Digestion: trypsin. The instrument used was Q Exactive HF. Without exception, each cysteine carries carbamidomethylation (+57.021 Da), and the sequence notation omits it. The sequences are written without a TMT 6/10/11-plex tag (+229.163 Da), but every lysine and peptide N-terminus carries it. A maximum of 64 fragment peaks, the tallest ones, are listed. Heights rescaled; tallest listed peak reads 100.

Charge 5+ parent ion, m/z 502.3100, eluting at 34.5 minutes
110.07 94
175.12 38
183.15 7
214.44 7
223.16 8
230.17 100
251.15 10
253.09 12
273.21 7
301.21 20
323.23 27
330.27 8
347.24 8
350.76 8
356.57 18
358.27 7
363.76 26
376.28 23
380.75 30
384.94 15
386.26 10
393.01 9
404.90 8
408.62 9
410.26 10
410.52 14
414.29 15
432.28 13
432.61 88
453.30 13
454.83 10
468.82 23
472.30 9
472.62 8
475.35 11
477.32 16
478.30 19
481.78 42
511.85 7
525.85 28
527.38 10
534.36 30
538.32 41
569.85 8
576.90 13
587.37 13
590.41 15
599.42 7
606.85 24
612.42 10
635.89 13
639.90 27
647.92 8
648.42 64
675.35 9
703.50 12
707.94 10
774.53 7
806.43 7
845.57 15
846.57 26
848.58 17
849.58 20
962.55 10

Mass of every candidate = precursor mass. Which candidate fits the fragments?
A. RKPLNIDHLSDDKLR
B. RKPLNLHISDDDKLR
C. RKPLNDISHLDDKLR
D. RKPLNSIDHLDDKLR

The answer is A. How many b and y ions does each candidate match? 13 for A, 6 for B, 10 for C and 6 for D.

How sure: 99%
Peaks accounted for:
* 110.07 = immonium H
* 175.12 = y1+
* 223.16 = HL-CO internal
* 230.17 = intact tag
* 251.15 = HL internal
* 253.09 = DH internal
* 323.23 = y3++
* 356.57 = b5+++
* 363.76 = b2-NH3++
* 380.75 = y4++
* 404.90 = y8+++
* 432.61 = b7+++
* 468.82 = b4-NH3++
* 478.30 = b8+++
* 481.78 = y6++
* 525.85 = b5-NH3++
* 534.36 = b5++
* 538.32 = y7++
* 606.85 = y8++
* 639.90 = b7-NH3++
* 648.42 = b7++
* 675.35 = SDDK internal
* 707.94 = b8-H2O++
* 962.55 = y6+